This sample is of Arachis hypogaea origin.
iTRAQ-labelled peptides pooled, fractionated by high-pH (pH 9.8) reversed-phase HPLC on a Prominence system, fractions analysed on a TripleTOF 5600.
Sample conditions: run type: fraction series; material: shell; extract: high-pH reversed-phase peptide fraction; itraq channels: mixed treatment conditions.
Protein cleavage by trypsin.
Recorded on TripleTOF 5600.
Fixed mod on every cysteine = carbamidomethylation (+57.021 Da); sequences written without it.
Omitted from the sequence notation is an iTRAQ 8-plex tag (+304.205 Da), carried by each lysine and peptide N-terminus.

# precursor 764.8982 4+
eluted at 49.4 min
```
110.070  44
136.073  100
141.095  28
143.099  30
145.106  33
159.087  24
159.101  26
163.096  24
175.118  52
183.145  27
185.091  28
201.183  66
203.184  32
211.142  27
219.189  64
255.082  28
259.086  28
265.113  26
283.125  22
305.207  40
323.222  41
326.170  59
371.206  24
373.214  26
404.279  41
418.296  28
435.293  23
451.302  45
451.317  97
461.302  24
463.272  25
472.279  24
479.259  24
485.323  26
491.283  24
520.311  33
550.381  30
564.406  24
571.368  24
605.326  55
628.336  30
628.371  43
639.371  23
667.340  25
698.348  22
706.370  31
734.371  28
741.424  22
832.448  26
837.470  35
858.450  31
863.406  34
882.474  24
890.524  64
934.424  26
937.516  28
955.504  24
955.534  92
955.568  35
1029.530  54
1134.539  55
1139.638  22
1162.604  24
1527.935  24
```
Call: EGNEEAAEVVEANLSAALPSAEVVPTR
Match confidence: 0.90
Calculated mass: 3055.5616 Da
Error: +0.7 ppm
Intensity explained: 22%
Backbone bonds with an ion: 11 of 26
Observed mass: 3055.564 Da
Order not shown by the fragments: E1-G2, A7-E8, V9-A16, A17-L18, P19-V23, P25-T26
Annotated peaks: 175.118 [y1]; 373.214 [y3]; 472.279 [y4]; 955.534 [y9]; 1139.638 [y11]; 491.283 [b2]; 605.326 [b3]; 734.371 [b4]; 863.406 [b5]; 934.424 [b6]; 1134.539 [b8]; 937.516 [y9-H2O]; 706.370 [a4]